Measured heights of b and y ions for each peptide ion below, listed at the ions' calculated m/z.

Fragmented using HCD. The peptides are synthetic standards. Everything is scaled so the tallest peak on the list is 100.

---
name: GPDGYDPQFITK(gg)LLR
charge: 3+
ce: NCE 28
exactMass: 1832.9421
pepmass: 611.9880
mz: [155.081, 175.119, 270.108, 288.203, 322.216, 327.130, 372.740, 401.287, 429.282, 490.193, 502.816, 605.220, 615.372, 643.425, 672.885, 744.473, 754.417, 782.928, 830.332, 840.441, 857.557, 977.400, 1004.625, 1090.484, 1229.736]
intensity: [18, 22, 25, 12, 5, 9, 17, 18, 15, 11, 5, 35, 88, 20, 18, 100, 11, 12, 42, 33, 43, 34, 33, 8, 9]
assignment: ["b2+", "y1+", "b3+", "y2+", "y4++", "b4+", "y5++", "y3+", "y6++", "b5+", "y7++", "b6+", "y9++", "y4+", "y10++", "y5+", "y11++", "y12++", "b8+", "y13++", "y6+", "b9+", "y7+", "b10+", "y9+"]

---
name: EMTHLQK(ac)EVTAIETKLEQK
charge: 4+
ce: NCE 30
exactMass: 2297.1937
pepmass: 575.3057
mz: [147.113, 261.090, 275.171, 373.724, 404.214, 438.245, 455.726, 494.787, 517.298, 530.306, 580.830, 600.675, 612.281, 630.364, 645.393, 646.362, 680.044, 694.885, 723.724, 746.441, 779.938, 875.483, 900.509, 910.445, 988.567, 1039.488, 1059.604, 1160.652, 1259.721]
intensity: [9, 1, 11, 6, 4, 4, 4, 28, 11, 29, 100, 1, 8, 57, 7, 4, 11, 33, 5, 18, 15, 32, 2, 1, 13, 2, 10, 5, 1]
assignment: ["y1+", "b2+", "y2+", "y6++", "y3+", "y7++", "b7++", "y8++", "y4+", "y9++", "y10++", "y15+++", "b5+", "y11++", "y5+", "y16+++", "y17+++", "y12++", "y18+++", "y6+", "y13++", "y7+", "y15++", "b7+", "y8+", "b8+", "y9+", "y10+", "y11+"]

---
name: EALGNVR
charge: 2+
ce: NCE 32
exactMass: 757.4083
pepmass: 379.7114
mz: [175.119, 201.087, 274.187, 279.672, 388.230, 445.252, 558.336, 629.373]
intensity: [13, 6, 8, 3, 12, 100, 41, 5]
assignment: ["y1+", "b2+", "y2+", "y5++", "y3+", "y4+", "y5+", "y6+"]

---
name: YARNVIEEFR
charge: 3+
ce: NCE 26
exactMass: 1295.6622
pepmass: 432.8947
mz: [175.119, 235.108, 253.130, 302.664, 322.187, 347.182, 359.206, 391.209, 451.230, 505.252, 531.788, 567.307, 580.273, 604.320, 693.357, 717.404, 846.447]
intensity: [6, 1, 1, 9, 21, 1, 1, 1, 18, 14, 6, 16, 100, 73, 14, 8, 1]
assignment: ["y1+", "b2+", "b4++", "b5++", "y2+", "y5++", "b6++", "b3+", "y3+", "b4+", "y8++", "y9++", "y4+", "b5+", "y5+", "b6+", "b7+"]

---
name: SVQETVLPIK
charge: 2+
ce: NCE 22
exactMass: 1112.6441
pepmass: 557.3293
mz: [147.113, 187.108, 315.166, 335.729, 357.250, 444.209, 464.279, 470.334, 513.813, 545.257, 569.402, 644.325, 670.450, 757.409, 799.492, 927.551, 967.546]
intensity: [7, 38, 19, 1, 41, 8, 100, 27, 4, 4, 11, 5, 20, 6, 35, 46, 2]
assignment: ["y1+", "b2+", "b3+", "y6++", "y3+", "b4+", "y8++", "y4+", "y9++", "b5+", "y5+", "b6+", "y6+", "b7+", "y7+", "y8+", "b9+"]